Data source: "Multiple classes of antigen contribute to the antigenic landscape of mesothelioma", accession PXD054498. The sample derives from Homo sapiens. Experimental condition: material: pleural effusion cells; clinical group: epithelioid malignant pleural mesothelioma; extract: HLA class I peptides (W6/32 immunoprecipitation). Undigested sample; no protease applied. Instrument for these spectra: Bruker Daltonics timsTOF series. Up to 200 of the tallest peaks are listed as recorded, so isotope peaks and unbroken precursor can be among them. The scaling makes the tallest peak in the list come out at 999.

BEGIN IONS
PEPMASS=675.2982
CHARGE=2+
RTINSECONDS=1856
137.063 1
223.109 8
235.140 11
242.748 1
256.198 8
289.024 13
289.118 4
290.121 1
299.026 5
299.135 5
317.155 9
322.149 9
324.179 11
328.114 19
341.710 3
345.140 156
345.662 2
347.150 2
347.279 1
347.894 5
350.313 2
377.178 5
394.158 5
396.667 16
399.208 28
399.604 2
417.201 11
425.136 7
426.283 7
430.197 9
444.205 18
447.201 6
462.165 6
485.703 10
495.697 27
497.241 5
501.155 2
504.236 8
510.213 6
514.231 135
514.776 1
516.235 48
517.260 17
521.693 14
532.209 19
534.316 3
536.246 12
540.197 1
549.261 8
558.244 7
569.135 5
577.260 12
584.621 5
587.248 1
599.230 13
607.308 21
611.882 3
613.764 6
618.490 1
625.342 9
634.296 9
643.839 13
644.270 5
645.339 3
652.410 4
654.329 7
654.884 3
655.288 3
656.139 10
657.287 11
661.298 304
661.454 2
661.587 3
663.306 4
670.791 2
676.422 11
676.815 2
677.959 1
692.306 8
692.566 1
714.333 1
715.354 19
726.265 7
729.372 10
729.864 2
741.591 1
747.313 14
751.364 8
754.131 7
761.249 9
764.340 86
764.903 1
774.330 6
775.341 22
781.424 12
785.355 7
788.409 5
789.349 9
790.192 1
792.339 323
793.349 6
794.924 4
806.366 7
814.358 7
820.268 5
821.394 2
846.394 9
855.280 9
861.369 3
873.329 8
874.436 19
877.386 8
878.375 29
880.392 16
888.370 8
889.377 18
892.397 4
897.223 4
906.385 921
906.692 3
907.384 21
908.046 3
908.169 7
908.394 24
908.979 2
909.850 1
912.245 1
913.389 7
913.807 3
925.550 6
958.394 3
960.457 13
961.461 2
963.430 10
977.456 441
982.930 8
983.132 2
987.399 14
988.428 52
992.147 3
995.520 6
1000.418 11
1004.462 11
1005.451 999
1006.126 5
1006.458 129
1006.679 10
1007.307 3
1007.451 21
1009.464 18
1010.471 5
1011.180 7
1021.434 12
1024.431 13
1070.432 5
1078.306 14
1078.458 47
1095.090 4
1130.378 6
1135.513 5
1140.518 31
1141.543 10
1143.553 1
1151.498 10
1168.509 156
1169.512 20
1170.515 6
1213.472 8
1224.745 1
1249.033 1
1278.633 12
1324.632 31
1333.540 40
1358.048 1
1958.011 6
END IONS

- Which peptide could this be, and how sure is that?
  RNQDFMNVYY 0.99

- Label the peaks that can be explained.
  b(5)-H2O++ = 322.15; y(2) = 345.14; int NVY = 377.18; b(6)++ = 396.67; b(3) = 399.21; y(3) = 444.21; b(4) = 514.23; y(4) = 558.24; b(5)-NH3 = 644.27; b(5) = 661.30; a(6) = 764.34; b(6)-H2O = 774.33; b(6) = 792.34; b(6) 13C = 793.35; a(7) = 878.38; b(7)-H2O = 888.37; b(7) = 906.39; b(7) 13C = 907.38; b(7) 13C2 = 908.39; a(8) = 977.46; b(8)-NH3 = 988.43; b(8) = 1005.45; b(8) 13C = 1006.46; b(8) 13C2 = 1007.45; a(9) = 1140.52; b(9)-NH3 = 1151.50; b(9) = 1168.51; b(9) 13C = 1169.51; b(9) 13C2 = 1170.52

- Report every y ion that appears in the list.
  y2, y3 and y4.

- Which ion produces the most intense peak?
  m/z 1005.451, ion b(8), the first 8 residues (RNQDFMNV), charge 1+.

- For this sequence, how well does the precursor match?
  Referenced to the computed m/z of 675.3008, the error is -3.8 ppm.

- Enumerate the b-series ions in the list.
  b3, b4, b5, b6, b7, b8 and b9.